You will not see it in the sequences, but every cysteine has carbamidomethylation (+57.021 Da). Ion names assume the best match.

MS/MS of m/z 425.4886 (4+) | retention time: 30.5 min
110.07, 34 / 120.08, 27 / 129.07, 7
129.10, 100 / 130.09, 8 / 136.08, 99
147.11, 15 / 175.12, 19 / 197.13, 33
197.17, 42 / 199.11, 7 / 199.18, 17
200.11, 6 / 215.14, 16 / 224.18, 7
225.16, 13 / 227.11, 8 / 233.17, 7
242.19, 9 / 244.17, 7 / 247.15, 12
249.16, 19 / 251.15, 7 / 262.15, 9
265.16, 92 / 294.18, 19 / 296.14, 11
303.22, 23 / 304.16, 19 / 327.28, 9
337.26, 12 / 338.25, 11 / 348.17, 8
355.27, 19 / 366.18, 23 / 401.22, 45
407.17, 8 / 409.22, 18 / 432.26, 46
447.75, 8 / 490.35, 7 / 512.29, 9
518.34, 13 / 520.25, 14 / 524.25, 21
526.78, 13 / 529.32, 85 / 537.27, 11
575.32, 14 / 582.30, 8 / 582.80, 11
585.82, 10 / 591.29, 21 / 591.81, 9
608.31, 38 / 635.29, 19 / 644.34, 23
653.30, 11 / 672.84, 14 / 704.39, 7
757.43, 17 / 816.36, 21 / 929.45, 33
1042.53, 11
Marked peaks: 147.11 is y1, 303.22 is y2, 432.26 is y3, 529.32 is y4, 265.16 is y4^2+, 644.34 is y5, 757.43 is y6, 447.75 is y7^2+, 526.78 is y9^2+, 672.84 is y11^2+, 242.19 is b2, 355.27 is b3, 518.34 is b4, 585.82 is b10^2+, 129.10 is y1-H2O, 130.09 is y1-NH3, 512.29 is y4-NH3, 582.30 is y10-H2O^2+, 224.18 is b2-H2O, 225.16 is b2-NH3, 337.26 is b3-H2O, 338.25 is b3-NH3, 327.28 is a3, 490.35 is a4, 199.11 is int. PE-CO, 227.11 is int. PE, 251.15 is int. HL, 296.14 is int. GTH, 366.18 is int. HLD, 110.07 is Imm-H, 136.08 is Imm-Y, 582.80 is y10-H2O^2+ iso1
Possible identities:
* KILYEGTHLDPERK: near certain
Mass error: +8.9 ppm | Explained intensity: 57% | Bonds covered: 11 of 13 | Protein's organism: Homo sapiens | Neutral mass: 1697.925 Da

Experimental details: The specimen is from Homo sapiens. The peptides come from proteins digested with trypsin. These are HCD spectra.